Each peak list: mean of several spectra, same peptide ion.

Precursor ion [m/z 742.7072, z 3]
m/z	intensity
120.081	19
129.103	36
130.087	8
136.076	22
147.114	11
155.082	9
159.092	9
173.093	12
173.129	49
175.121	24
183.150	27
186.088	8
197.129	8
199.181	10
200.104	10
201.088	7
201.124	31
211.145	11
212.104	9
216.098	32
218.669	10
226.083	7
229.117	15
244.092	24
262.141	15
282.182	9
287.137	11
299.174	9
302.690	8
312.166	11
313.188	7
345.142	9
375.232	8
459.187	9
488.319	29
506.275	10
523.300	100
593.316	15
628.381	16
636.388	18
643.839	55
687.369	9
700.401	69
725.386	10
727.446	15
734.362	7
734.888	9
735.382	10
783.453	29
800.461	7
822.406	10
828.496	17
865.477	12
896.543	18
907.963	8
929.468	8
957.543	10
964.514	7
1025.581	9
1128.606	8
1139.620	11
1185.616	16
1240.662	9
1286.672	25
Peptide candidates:
#1 [Biotin]-DVEGISITGGNEKPDISIR (99%)
Modified residues: biotinylation on the N-terminus
Calculated mass: 2225.0998 Da
Order taken from the database: D1-I7, G10-N11, P14-D15, S17-I18
Fragment annotation: 700.401 [y6], 643.839 [y12 2+], 216.098 [internal TGG], 488.319 [y4], 1286.672 [y12], 175.121 [y1], 828.496 [y7], 1185.616 [y11], 593.316 [y11 2+], 735.382 [y14-NH3 2+], 957.543 [y8], 734.888 [y14-H2O 2+], 1128.606 [y10], 375.232 [y3]

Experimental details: Sample origin: Escherichia coli. Spectra were acquired by HCD fragmentation.